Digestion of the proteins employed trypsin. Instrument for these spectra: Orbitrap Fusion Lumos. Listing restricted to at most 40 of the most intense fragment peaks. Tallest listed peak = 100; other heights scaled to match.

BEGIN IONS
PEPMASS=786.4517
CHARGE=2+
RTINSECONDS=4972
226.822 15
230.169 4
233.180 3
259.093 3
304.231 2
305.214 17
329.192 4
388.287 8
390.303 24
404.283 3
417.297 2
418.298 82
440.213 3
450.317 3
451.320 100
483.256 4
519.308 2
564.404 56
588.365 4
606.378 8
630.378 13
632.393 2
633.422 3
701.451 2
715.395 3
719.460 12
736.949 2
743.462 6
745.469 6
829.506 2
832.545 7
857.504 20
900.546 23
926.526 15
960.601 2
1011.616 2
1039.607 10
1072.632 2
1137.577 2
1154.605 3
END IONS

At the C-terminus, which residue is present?
Lysine, written K.

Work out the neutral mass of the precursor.
The m/z less the proton mass (1.00728), all multiplied by 2, is 1570.889 Da.

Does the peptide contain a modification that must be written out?
Yes, modified as follows: a TMTpro tag on the N-terminus, trioxidation on C6 and a TMTpro tag on K8.

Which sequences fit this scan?
[TMTpro]-LPDLNC[Trioxidation]LK[TMTpro] - 0.90

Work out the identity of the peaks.
305.214 [whole tag] | 390.303 [a1] | 418.298 [b1] | 440.213 [int. PDLN] | 451.320 [y1] | 564.404 [y2] | 630.378 [b3] | 715.395 [y3] | 743.462 [b4] | 829.506 [a5] | 857.504 [b5] | 1137.577 [y7-NH3] | 1154.605 [y7]

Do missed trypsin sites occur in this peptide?
It has none.

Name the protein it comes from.
Large ribosomal subunit protein uL11 (rplK, P62432), residues 113 to 120.

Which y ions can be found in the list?
y1, y2, y3 and y7.

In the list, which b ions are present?
b1, b3, b4 and b5.